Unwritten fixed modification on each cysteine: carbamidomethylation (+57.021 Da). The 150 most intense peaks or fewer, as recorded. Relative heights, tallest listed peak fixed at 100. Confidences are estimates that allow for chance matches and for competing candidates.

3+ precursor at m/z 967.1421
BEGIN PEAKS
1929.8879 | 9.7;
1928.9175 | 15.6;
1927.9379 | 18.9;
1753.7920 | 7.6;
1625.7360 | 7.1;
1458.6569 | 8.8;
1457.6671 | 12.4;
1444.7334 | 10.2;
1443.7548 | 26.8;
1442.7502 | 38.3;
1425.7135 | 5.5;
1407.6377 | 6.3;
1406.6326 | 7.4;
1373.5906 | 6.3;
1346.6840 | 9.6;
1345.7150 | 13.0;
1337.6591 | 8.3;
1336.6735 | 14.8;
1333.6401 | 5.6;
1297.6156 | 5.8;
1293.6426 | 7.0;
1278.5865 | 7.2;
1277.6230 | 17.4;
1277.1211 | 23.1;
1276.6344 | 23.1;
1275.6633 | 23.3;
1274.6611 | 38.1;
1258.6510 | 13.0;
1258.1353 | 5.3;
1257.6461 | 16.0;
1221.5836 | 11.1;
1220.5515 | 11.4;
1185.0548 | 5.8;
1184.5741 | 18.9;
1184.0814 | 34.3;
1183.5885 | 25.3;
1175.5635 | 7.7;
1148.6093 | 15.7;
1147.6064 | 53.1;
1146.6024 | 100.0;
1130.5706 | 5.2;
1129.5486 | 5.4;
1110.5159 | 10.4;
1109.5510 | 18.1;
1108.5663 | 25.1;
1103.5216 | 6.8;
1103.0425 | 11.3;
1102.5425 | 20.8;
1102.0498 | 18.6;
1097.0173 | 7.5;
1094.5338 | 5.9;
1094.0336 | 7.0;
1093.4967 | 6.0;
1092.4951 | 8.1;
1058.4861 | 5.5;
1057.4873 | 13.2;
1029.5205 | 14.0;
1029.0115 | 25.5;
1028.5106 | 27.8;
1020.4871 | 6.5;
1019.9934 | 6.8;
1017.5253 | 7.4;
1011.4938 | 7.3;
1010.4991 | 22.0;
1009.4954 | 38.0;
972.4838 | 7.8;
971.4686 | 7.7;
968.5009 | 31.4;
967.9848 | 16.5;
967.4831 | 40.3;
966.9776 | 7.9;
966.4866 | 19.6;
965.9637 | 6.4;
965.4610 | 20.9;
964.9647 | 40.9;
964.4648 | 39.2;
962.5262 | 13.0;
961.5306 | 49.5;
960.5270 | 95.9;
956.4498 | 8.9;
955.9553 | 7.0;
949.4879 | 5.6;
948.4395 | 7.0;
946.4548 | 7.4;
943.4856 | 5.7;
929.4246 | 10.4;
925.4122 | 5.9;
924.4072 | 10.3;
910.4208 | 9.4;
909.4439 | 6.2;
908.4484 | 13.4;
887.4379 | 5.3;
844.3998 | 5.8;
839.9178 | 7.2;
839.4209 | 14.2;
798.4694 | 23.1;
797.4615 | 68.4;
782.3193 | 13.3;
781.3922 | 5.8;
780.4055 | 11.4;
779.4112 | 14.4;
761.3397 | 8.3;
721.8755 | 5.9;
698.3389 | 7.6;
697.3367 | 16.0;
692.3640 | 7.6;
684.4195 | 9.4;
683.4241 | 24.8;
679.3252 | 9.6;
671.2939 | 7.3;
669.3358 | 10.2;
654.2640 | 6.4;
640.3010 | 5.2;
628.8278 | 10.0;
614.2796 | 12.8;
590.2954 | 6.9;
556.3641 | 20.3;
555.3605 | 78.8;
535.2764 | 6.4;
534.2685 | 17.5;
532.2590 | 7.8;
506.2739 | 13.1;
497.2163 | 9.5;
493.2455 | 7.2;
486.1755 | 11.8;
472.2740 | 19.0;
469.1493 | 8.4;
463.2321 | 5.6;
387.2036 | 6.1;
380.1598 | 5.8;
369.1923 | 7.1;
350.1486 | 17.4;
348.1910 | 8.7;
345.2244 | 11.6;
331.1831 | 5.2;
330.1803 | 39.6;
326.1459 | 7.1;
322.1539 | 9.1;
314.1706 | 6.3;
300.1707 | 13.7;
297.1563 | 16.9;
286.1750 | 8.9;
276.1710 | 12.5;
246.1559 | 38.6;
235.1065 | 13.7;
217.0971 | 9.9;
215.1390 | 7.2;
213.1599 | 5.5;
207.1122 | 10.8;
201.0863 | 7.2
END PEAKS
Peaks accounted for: 246.1559 (y2 +AR); 345.2244 (y3 +V); 555.3605 (y5 +PL); 683.4241 (y6 +Q); 797.4615 (y7 +N); 960.5270 (y8 +Y); 1146.6024 (y9 +W); 1274.6611 (y10 +Q); 1345.7150 (y11 +A); 1442.7502 (y12 +P); 721.8755 (y12^2); 887.4379 (y15^2 +GNC); 1927.9379 (y17 +PG); 964.4648 (y17^2); 1028.5106 (y18^2 +K); 1102.0498 (y19^2 +F); 1276.6344 (y21^2 +WY); 235.1065 (b2 +FS); 348.1910 (b3 +L); 534.2685 (b4 +W); 697.3367 (b5 +Y); 844.3998 (b6 +F); 972.4838 (b7 +K); 1183.5885 (b10 +PGG); 1297.6156 (b11 +N); 1457.6671 (b12 +C); 1625.7360 (b14 +PA); 1753.7920 (b15 +Q); 943.4856 (y8-17); 1257.6461 (y10-17); 1425.7135 (y12-17); 955.9553 (y17-17^2); 1019.9934 (y18-17^2); 217.0971 (b2-18); 330.1803 (b3-18); 679.3252 (b5-18); 1108.5663 (b9-18); 1109.5510 (b9-17); 207.1122 (a2); 506.2739 (a4); 669.3358 (a5); 213.1599 (int. LV); 276.1710 (int. FK); 297.1563 (int. PAQ); 300.1707 (int. LW); 322.1539 (int. WY-28); 326.1459 (int. PGGN); 350.1486 (int. WY); 369.1923 (int. SLW-18); 387.2036 (int. SLW); 463.2321 (int. LWY); 486.1755 (int. PGGNC); 497.2163 (int. WYF); 331.1831 (b3-18 iso1); 535.2764 (b4 iso1); 556.3641 (y5 iso1); 698.3389 (b5 iso1); 798.4694 (y7 iso1); 956.4498 (y17-17^2 iso1); 961.5306 (y8 iso1); 962.5262 (y8 iso2); 964.9647 (y17^2 iso1); 965.4610 (y17^2 iso2); 965.9637 (y17^2 iso3); 1020.4871 (y18-17^2 iso1); 1029.0115 (y18^2 iso1); 1029.5205 (y18^2 iso2); 1102.5425 (y19^2 iso1); 1103.0425 (y19^2 iso2); 1147.6064 (y9 iso1); 1148.6093 (y9 iso2); 1258.6510 (y10-17 iso1); 1275.6633 (y10 iso1); 1443.7548 (y12 iso1)
Possible peptides:
  FSLWYFKPGGNCPAQWYNQPLVAR (99%)
Modified residues: only the fixed ones | Elemental formula: C138H191N35O33S | Error: -0.7 ppm | Bonds covered: 19 of 23 | Protein: Cell wall hydrolase (BATR1942_19960, A0ABM5M444) | Position in protein: 98-121 | Residues whose order the peaks leave open: F1-S2, P8-G9, P20-L21, A23-R24

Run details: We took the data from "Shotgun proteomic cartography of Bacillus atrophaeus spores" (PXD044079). Organism of origin: Bacillus atrophaeus ATCC 9372. Recorded for this sample: strain: ATCC 9372; material: spores; extract: SDS-PAGE single band, trypsin digest. The peptides result from digestion with trypsin. Source instrument: Q Exactive HF.